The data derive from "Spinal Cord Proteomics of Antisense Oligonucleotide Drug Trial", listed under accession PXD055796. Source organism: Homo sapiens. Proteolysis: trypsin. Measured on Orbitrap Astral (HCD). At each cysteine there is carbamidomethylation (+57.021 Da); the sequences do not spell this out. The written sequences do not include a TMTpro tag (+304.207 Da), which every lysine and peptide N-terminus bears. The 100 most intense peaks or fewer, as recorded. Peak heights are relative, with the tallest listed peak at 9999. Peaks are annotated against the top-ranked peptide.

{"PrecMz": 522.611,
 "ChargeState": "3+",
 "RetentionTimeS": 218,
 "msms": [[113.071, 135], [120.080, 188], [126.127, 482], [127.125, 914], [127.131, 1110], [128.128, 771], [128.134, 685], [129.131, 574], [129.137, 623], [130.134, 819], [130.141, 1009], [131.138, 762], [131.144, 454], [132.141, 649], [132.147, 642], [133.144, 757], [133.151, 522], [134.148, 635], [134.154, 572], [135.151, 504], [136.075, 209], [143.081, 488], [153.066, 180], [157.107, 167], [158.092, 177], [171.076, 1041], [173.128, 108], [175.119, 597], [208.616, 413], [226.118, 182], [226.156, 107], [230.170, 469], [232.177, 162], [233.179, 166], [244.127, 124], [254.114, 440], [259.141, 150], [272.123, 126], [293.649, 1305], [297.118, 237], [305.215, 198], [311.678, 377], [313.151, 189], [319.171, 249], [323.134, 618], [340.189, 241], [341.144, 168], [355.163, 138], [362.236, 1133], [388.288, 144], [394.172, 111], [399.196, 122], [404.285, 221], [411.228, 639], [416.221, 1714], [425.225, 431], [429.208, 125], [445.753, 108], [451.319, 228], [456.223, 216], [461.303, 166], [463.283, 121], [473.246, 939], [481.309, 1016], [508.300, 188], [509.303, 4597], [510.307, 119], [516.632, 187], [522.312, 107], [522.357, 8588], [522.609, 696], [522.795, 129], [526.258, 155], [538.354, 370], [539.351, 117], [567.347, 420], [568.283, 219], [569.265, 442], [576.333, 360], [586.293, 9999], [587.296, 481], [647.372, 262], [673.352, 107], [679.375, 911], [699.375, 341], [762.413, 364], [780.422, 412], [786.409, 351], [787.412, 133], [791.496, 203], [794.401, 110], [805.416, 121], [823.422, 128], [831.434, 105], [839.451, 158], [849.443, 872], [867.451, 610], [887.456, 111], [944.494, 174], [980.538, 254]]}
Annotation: {"175.119": "y1 +R", "319.171": "y3 +SG", "416.221": "y4 +P", "208.616": "y4²⁺", "473.246": "y5 +G", "586.293": "y6 +P[Oxidation]", "293.649": "y6²⁺", "699.375": "y7 +L", "786.409": "y8 +S", "887.456": "y9 +T", "362.236": "b1 +G", "509.303": "b2 +F", "679.375": "b4 +P[Oxidation]G", "780.422": "b5 +T", "867.451": "b6 +S", "980.538": "b7 +L", "157.107": "y1-H2O", "158.092": "y1-NH3", "399.196": "y4-NH3", "456.223": "y5-NH3", "568.283": "y6-H2O", "569.265": "y6-NH3", "762.413": "b5-H2O", "849.443": "b6-H2O", "481.309": "a2", "839.451": "a6", "522.609": "parent³⁺", "143.081": "int. P[Oxidation]G-CO", "171.076": "int. P[Oxidation]G", "254.114": "int. P[Oxidation]GT-H2O", "272.123": "int. P[Oxidation]GT", "355.163": "int. P[Oxidation]GPS", "120.080": "immonium F", "305.215": "whole tag", "126.127": "tag reporter", "127.125": "tag reporter", "127.131": "tag reporter", "128.128": "tag reporter", "128.134": "tag reporter", "129.131": "tag reporter", "129.137": "tag reporter", "130.134": "tag reporter", "130.141": "tag reporter", "131.138": "tag reporter", "131.144": "tag reporter", "132.141": "tag reporter", "132.147": "tag reporter", "133.144": "tag reporter", "133.151": "tag reporter", "134.148": "tag reporter", "134.154": "tag reporter", "135.151": "tag reporter", "510.307": "b2 isotope", "587.296": "y6 isotope", "787.412": "y8 isotope"}
Proposed sequence: GFP[Oxidation]GTSLP[Oxidation]GPSGR - moderate